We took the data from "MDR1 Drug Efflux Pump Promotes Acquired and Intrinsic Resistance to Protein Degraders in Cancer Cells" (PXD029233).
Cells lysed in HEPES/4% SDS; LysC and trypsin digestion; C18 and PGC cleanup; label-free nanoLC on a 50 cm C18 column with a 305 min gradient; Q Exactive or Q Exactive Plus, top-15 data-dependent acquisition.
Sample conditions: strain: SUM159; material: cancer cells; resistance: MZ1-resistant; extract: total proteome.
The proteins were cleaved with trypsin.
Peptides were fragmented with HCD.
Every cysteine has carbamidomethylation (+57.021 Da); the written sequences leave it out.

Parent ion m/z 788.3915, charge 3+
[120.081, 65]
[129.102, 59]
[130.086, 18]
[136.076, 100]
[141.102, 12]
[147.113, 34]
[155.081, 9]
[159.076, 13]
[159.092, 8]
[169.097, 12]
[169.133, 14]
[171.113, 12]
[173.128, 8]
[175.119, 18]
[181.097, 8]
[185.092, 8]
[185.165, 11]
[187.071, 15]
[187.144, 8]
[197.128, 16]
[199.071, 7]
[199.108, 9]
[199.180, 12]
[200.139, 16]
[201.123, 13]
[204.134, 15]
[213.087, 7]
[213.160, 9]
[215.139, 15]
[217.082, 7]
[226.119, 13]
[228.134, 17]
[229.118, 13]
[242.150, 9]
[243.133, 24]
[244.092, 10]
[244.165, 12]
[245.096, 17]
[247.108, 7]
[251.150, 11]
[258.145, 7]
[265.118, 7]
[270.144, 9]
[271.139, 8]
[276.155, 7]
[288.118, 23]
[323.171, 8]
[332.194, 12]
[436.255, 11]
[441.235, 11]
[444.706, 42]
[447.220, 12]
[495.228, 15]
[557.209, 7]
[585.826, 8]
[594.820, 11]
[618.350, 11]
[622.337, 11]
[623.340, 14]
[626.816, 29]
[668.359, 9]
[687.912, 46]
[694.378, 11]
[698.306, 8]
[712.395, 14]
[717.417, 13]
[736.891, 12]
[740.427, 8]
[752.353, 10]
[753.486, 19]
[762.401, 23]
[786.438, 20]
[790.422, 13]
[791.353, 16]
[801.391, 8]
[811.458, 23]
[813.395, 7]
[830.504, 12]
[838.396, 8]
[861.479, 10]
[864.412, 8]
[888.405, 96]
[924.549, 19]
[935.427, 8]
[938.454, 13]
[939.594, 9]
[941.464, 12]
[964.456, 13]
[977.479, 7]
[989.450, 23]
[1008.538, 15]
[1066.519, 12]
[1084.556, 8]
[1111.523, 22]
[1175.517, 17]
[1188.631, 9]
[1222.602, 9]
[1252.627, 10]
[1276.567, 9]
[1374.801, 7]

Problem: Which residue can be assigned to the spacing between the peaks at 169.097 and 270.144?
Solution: The gap comes to 101.047. The residue that fits is threonine (T), residue mass 101.048.

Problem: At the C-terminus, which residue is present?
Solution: The residue is lysine (K).

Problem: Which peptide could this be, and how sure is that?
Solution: APTIETVVLYTGETPSEQDQGK
Estimated probability: 0.99
Lower-ranked matches: none close

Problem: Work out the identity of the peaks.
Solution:
129.102 y1-H2O
130.086 y1-NH3
136.076 imm(Y)
141.102 a2
147.113 y1
169.097 b2
204.134 y2
242.150 a3
270.144 b3
288.118 internal TGE
332.194 y3
441.235 internal PTIE
444.706 y8^2+
447.220 y4
495.228 y9^2+
694.378 b7-H2O
791.353 y7
811.458 b8
888.405 y8
989.450 y9
1175.517 y11
1276.567 y12

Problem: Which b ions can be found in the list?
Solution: b2, b3 and b8.